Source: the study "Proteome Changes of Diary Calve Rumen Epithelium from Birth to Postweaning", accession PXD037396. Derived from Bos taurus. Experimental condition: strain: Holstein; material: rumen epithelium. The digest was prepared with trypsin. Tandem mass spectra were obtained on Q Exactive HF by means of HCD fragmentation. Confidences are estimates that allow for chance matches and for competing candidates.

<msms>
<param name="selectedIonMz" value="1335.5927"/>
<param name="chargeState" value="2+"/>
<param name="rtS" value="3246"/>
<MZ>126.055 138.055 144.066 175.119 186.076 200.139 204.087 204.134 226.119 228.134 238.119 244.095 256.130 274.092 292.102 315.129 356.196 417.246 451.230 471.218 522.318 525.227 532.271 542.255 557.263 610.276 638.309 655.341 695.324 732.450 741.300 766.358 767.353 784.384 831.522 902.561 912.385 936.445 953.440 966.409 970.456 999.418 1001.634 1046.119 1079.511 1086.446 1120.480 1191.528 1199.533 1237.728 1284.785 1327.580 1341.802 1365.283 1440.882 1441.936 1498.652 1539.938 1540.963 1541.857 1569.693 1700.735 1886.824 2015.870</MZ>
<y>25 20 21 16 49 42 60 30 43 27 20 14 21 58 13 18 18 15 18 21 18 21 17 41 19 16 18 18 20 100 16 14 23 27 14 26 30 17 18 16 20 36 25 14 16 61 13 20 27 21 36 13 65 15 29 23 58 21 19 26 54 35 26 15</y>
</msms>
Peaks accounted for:
ion	m/z
y2 +GK	204.134
y4 +NV	417.246
y5 +D	532.271
y6 +Y	695.324
y8 +GC[+57.0215]	912.385
y9 +S	999.418
y10 +S	1086.446
y11 +L	1199.533
y12 +Q	1327.580
y14 +GN	1498.652
y15 +A	1569.693
y16 +M	1700.735
y17 +W	1886.824
y18 +E	2015.870
b2 +NI	228.134
b3 +Q	356.196
b4 +D	471.218
b5 +A	542.255
b6 +L	655.341
b7 +E	784.384
b8 +W	970.456
b5-NH3	525.227
b6-NH3	638.309
b7-NH3	767.353
b8-NH3	953.440
a2	200.139
internal QD	244.095
internal QDA	315.129
First choice: NIQDALEWMAGNQLSSGC[+57.0215]YDNVGK
Probability: 99%
Alternatives: none
Modifications: carbamidomethylation on C18
Formula: C112H172N32O40S2
Precursor error: -5.3 ppm
Intensity explained: 44%
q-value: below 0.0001
Protein match: Alpha-2-macroglobulin like 1 (A2ML1, F1MB32)
Protein positions: 1062-1085
Measured neutral mass: 2669.171 Da